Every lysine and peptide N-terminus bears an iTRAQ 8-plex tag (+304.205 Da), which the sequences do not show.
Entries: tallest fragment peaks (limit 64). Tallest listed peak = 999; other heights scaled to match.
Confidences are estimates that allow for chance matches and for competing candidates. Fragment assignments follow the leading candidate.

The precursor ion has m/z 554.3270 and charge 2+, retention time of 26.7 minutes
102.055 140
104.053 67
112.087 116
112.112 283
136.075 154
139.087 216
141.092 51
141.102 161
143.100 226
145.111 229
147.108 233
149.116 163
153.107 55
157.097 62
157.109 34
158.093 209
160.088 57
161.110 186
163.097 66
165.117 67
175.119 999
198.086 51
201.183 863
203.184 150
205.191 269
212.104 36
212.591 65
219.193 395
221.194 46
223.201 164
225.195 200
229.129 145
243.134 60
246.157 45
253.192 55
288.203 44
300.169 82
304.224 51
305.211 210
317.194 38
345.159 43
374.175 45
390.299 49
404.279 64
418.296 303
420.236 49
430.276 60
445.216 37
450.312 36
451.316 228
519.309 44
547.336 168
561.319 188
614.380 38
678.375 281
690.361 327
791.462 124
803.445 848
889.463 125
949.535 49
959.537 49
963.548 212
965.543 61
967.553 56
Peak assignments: 175.119 y1 +R, 246.157 y2 +A, 317.194 y3 +A, 430.276 y4 +L, 561.319 y5 +M, 690.361 y6 +E, 418.296 b1 +L, 547.336 b2 +E, 678.375 b3 +M, 791.462 b4 +L, 157.109 y1-H2O, 158.093 y1-NH3, 229.129 y2-NH3, 300.169 y3-NH3, 390.299 a1, 374.175 internal EML, 102.055 imm(E), 104.053 imm(M), 112.087 imm(R-NH3), 305.211 cleaved tag
Proposed sequence: LEMLAAR
Assignment confidence: 99%
Chemical formula: C41[13C]7H86N13[15N]O13S
Calculated mass: 1106.6425 Da
Mass error: -2.7 ppm
Explained intensity: 35%
Bond coverage: 6 of 6
Neutral mass: 1106.639 Da
Residues the ladder does not order: none

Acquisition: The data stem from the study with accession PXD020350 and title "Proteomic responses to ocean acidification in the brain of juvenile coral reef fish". The material is from Acanthochromis polyacanthus. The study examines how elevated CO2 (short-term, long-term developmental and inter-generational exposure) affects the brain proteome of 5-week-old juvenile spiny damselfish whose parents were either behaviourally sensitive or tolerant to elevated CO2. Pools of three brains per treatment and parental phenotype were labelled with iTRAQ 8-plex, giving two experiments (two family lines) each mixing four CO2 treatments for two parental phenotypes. Conditions of this sample: material: whole brain; time: juvenile, 5 weeks old; extract: protein, tryptic peptides, SCX fractionated; mixed channels: control and elevated CO2 (short-term, long-term, inter-generational) for sensitive and tolerant parental phenotypes. Cleavage enzyme: trypsin. Spectra were acquired on Q Exactive HF.